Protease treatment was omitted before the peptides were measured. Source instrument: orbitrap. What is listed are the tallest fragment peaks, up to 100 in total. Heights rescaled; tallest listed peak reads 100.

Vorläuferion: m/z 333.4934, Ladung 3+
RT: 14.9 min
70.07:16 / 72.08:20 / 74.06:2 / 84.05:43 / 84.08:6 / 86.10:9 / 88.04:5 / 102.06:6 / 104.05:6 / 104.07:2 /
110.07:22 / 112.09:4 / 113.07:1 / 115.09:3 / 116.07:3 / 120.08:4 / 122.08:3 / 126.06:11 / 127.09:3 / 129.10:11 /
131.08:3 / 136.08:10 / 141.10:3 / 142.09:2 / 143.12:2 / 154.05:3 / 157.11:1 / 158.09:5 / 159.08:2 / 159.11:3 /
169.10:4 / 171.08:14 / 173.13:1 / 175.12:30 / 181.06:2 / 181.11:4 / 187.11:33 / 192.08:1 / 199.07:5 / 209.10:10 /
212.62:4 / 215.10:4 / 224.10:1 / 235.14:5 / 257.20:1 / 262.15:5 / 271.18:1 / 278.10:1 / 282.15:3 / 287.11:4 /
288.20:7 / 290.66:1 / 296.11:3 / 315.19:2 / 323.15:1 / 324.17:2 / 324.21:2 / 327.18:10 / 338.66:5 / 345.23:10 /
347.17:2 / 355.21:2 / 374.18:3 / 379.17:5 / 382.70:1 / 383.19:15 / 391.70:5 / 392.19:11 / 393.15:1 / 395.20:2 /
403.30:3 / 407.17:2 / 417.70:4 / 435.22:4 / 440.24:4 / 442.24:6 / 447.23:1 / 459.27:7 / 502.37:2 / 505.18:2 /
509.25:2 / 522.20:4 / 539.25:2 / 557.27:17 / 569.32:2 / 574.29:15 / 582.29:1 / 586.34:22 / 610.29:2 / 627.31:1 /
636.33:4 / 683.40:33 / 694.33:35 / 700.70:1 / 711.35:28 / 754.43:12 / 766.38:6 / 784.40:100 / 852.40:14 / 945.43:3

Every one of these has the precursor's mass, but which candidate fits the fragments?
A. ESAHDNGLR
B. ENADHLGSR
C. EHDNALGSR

Pick A, ESAHDNGLR.

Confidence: 99%
Identified fragments: 84.05 = Imm-E-18, 86.10 = Imm-L/I, 88.04 = Imm-D, 102.06 = a1, 110.07 = Imm-H, 112.09 = Imm-R-17, 157.11 = y1-18, 158.09 = y1-17, 175.12 = y1, 199.07 = b2-18, 271.18 = y2-17, 288.20 = y2, 345.23 = y3, 347.17 = y6-18(2+), 382.70 = y7-18(2+), 383.19 = y7-17(2+), 391.70 = y7(2+), 407.17 = b4-18, 435.22 = y8(2+), 442.24 = y4-17, 459.27 = y4, 522.20 = b5-18, 557.27 = y5-17, 574.29 = y5, 694.33 = y6-17, 711.35 = y6, 852.40 = y8-17